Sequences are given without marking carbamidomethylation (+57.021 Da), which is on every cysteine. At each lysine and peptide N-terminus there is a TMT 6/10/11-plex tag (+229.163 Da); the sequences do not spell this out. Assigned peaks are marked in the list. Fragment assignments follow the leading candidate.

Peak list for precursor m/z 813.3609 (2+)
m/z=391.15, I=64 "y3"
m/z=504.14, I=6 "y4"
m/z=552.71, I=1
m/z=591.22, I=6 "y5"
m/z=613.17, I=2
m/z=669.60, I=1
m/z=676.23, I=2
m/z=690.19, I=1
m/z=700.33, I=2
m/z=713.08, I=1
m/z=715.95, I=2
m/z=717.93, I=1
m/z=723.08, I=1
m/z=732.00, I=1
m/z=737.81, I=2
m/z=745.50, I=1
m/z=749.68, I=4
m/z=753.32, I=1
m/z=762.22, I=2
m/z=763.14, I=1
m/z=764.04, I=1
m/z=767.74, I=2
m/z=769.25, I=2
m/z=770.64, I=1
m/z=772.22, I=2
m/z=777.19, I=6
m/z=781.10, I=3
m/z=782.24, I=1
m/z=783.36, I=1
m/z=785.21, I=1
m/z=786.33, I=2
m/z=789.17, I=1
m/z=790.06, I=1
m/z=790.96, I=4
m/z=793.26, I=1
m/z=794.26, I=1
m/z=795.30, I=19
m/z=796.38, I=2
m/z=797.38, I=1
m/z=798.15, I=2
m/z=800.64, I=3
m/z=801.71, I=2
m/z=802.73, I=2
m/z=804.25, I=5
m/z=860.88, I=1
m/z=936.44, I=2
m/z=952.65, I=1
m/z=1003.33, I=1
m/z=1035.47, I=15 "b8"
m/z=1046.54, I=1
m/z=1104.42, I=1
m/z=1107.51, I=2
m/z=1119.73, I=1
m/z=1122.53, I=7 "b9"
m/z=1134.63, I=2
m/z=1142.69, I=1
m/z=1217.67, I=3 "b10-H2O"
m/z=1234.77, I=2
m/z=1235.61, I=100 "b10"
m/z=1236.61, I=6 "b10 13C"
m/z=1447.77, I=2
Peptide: DSSQSSDVSLPDC
Confidence in the match: 99%
Matched intensity: 65% | Bonds covered: 3 of 12 | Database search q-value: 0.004 | Termini: one end was not made by the enzyme | Residues whose order the peaks leave open: D1-V8, P11-C13

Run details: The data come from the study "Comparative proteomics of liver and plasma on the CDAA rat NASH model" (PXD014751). Organism: Rattus norvegicus. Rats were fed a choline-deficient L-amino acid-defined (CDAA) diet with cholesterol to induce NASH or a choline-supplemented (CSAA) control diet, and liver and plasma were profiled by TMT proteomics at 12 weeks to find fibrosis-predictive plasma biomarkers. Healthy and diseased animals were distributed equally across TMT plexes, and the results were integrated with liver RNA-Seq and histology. Experimental condition: strain: Han Wistar (RjHan:WI); time: 12 weeks on diet; diet: CDAA and CSAA animals mixed in one TMT plex. Peptides were generated by digestion with trypsin. Instrument: Orbitrap Fusion Lumos; fragmentation: CID. Fragments were measured at unit resolution, so match them within 0.5 m/z.